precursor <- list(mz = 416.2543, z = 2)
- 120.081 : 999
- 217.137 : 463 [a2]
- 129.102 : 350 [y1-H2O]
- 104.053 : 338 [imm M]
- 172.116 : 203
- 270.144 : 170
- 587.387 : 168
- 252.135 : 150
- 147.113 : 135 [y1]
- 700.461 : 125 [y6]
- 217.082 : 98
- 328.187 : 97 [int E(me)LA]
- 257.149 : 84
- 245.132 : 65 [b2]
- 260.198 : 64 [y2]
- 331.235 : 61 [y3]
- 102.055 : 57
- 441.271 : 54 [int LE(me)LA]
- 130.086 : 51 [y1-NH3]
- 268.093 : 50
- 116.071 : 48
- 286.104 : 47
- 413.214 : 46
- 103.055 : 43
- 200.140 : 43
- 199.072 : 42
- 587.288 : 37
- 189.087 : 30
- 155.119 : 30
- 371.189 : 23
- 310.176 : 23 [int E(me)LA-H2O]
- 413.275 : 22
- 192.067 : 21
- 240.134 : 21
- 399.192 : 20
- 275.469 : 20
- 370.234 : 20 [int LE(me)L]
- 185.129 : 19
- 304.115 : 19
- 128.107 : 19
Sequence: MLE(me)LAIK
How sure: 0.75
Close rivals: anything else, probability 0.25
Observed mass: 830.494 Da

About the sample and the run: Material from Bacillus subtilis subsp. subtilis str. 168 was analysed. Conditions of this sample: strain: 168. Digestion: trypsin. MS/MS acquired on Q Exactive.